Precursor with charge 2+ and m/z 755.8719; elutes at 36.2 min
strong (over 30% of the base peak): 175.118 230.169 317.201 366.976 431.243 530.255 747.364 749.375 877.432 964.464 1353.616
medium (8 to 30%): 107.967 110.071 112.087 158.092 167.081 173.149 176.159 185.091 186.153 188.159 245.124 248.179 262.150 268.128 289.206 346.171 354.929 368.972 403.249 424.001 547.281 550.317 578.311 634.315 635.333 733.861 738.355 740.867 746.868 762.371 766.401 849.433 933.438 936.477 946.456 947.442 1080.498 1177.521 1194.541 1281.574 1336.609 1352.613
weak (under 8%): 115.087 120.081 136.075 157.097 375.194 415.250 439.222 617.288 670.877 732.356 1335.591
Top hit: [TMT6plex]-SNFGNQSPSTSR
Estimated probability: 99%
Not ruled out: none in contention
Theoretical neutral mass: 1509.7375 Da
Error: -5.4 ppm
Share of listed intensity explained: 67%
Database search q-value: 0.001
From protein: Torsin-1A-interacting protein 1 (Tor1aip1, Q921T2)
Residues: 322-333
Organism: Mus musculus
Ion assignments: 112.087 is R-NH3 immonium, 120.081 is F immonium, 157.097 is int. SP-CO, 158.092 is y1-NH3, 167.081 is int. SP-H2O, 175.118 is y1, 185.091 is int. SP, 230.169 is tag ion, 245.124 is y2-NH3, 262.150 is y2, 289.206 is a1, 317.201 is b1, 346.171 is y3-NH3, 403.249 is a2, 431.243 is b2, 530.255 is y5-NH3, 547.281 is y5, 550.317 is a3, 578.311 is b3, 617.288 is y6-NH3, 634.315 is y6, 635.333 is b4, 746.868 is p-H2O²⁺, 747.364 is p-NH3²⁺, 749.375 is b5, 762.371 is y7, 849.433 is a6, 877.432 is b6, 933.438 is y9, 946.456 is b7-H2O, 947.442 is b7-NH3, 964.464 is b7, 1080.498 is y10, 1177.521 is y11-NH3, 1194.541 is y11

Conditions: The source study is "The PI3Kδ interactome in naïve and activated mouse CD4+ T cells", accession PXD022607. Sample origin: Mus musculus. Conditions of this sample: material: CD4+ T cell blasts; extract: streptavidin affinity purification; mixed: p110δ-AviTag vs control pull-down, unstimulated vs TCR-stimulated. Protease: trypsin. MS2 spectra: HCD, acquired on Q Exactive Plus.